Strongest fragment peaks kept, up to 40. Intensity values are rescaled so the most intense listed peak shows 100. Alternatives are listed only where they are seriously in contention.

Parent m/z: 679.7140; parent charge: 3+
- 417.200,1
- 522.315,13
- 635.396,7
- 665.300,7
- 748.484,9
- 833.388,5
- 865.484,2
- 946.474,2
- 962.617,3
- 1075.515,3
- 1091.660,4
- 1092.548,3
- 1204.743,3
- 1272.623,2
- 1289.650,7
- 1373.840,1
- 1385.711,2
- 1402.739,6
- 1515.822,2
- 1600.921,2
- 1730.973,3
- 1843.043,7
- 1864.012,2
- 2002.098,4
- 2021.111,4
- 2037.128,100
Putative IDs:
#1 GHLENNPALEK[+86.0368]LLPHIR	high, 90%
Modified residues: hydroxyisobutyrylation on K11; Elemental formula: C91H149N27O26; Monoisotopic mass: 2036.1167 Da; Explained intensity: 92%; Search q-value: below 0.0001; Protein match: Large ribosomal subunit protein uL10 (Rplp0, P14869); Location: 67-83; Measured neutral mass: 2036.120 Da; Order not shown by the fragments: G1-H2, P7-A8, P14-R17
What each peak is:
| m/z | ion |
|---|---|
| 417.200 | b8^2 |
| 522.315 | y4 |
| 635.396 | y5 |
| 665.300 | b6 |
| 748.484 | y6 |
| 833.388 | b8 |
| 865.484 | y14^2 |
| 946.474 | b9 |
| 962.617 | y7 |
| 1075.515 | b10 |
| 1091.660 | y8 |
| 1204.743 | y9 |
| 1272.623 | b11-17 |
| 1289.650 | b11 |
| 1385.711 | b12-17 |
| 1402.739 | b12 |
| 1515.822 | b13 |
| 1600.921 | y13 |
| 1843.043 | y15 |
| 2037.128 | precursor |

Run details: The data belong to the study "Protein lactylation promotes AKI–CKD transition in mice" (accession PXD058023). The biological material was derived from Mus musculus. The study asks whether protein lactylation drives the transition from acute kidney injury to chronic kidney disease in mice. Severe and moderate ischemic AKI models (35 or 25 min bilateral renal ischemia) were compared, and the lactylome of kidney tissue was profiled over time after injury. Conditions of this sample: material: kidney. Proteolytic enzyme: trypsin. Measurements were performed with timsTOF Pro as the instrument. Fragment m/z values are singly charged equivalents where a charge could be assigned, and as recorded otherwise.